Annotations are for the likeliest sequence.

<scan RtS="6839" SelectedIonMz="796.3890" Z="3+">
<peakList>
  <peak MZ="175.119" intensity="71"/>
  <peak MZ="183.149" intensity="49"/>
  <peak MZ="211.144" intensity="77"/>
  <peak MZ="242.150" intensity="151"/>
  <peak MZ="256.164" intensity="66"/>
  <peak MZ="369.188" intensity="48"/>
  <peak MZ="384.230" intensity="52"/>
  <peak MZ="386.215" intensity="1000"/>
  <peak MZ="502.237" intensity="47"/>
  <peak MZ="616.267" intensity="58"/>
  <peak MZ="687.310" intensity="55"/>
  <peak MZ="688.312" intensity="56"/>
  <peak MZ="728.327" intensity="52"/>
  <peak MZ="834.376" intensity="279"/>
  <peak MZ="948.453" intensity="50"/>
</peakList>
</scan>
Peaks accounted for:
175.119  y1 +R
386.215  y4 +PGG
616.267  y6 +DD
687.310  y7 +A
834.376  y8 +F
256.164  b3 +AAL
384.230  b4 +Q
369.188  y4-NH3
242.150  internal LQ
728.327  internal PEWLSD
Putative IDs:
#1 AALQPEWLSDSELLFADDPGGR | 90%
Monoisotopic mass: 2386.1441 Da; Share of listed intensity explained: 87%; Cleavages seen: 7 of 21; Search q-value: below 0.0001; Observed mass: 2386.145 Da

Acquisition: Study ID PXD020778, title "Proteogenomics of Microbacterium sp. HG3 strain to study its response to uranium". The sample material stems from Microbacterium sp. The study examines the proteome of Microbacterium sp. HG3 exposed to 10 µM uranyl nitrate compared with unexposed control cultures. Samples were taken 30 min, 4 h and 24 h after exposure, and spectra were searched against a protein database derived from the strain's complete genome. Conditions of this sample: strain: HG3. Digested with trypsin. Spectrometer: Q Exactive HF.